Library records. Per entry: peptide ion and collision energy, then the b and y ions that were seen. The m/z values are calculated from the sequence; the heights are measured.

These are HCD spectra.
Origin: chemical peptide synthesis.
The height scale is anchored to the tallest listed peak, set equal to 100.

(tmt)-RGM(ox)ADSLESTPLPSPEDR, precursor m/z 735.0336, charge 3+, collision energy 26
[
• 350.667; I=25 (y6++)
• 388.700; I=38 (b5++)
• 455.735; I=25 (y8++)
• 553.279; I=38 (b8++)
• 596.795; I=25 (b9++)
• 647.319; I=100 (b10++)
• 700.326; I=75 (y6)
• 752.387; I=50 (b12++)
• 910.463; I=75 (y8)
]

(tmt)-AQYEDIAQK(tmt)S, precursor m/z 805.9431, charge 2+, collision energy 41
[
• 301.207; I=45 (b1)
• 429.266; I=51 (b2)
• 463.308; I=25 (y2)
• 591.366; I=19 (y3)
• 592.329; I=17 (b3)
• 662.403; I=28 (y4)
• 721.372; I=17 (b4)
• 753.422; I=3 (b9++)
• 775.488; I=19 (y5)
• 836.399; I=100 (b5)
• 890.514; I=8 (y6)
• 949.483; I=21 (b6)
• 1019.557; I=6 (y7)
• 1020.520; I=18 (b7)
• 1148.578; I=9 (b8)
• 1182.620; I=5 (y8)
• 1310.679; I=2 (y9)
]

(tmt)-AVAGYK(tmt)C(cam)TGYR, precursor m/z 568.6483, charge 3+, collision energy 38
[
• 175.119; I=100 (y1)
• 301.207; I=63 (b1)
• 338.182; I=5 (y2)
• 395.204; I=12 (y3)
• 400.276; I=44 (b2)
• 471.313; I=25 (b3)
• 496.251; I=11 (y4)
• 524.831; I=47 (b6++)
• 528.334; I=32 (b4)
• 604.847; I=19 (b7++)
• 617.316; I=12 (y8++)
• 652.835; I=28 (y9++)
• 655.371; I=14 (b8++)
• 656.282; I=10 (y5)
• 683.881; I=35 (b9++)
• 691.398; I=10 (b5)
• 702.369; I=28 (y10++)
• 765.413; I=35 (b10++)
• 1233.625; I=6 (y8)
• 1304.662; I=4 (y9)
]